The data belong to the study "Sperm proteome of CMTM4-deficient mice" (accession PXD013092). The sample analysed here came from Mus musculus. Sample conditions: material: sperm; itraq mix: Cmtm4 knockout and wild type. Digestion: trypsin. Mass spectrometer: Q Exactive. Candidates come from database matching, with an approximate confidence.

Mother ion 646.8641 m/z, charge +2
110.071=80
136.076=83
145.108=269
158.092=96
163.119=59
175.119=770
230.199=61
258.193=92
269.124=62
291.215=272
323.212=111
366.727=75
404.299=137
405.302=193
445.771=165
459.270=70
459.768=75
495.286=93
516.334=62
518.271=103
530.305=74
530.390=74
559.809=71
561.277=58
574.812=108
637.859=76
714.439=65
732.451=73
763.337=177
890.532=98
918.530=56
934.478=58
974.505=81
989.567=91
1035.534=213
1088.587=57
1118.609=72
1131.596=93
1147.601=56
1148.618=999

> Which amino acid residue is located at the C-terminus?
Arginine [R].

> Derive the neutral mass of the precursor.
The value is 1291.714 Da, the product of (m/z − 1.00728) and 2.

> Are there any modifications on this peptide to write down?
Yes. Mods: an iTRAQ 4-plex tag on the N-terminus and an iTRAQ 4-plex tag on K2.

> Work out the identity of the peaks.
ion	m/z
intact tag	145.108
y1-NH3	158.092
y1	175.119
a1	230.199
b1	258.193
b4²⁺	366.727
b5²⁺	459.768
b6²⁺	495.286
y7²⁺	518.271
b2	530.390
b7²⁺	559.809
y4	561.277
parent-H2O²⁺	637.859
b4-H2O	714.439
b4	732.451
y6	763.337
a5	890.532
b5	918.530
b6	989.567
y7	1035.534
b7	1118.609

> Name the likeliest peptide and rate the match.
(itraq4)-LK(itraq4)DSWAER, 99%

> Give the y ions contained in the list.
y1, y4, y6 and y7.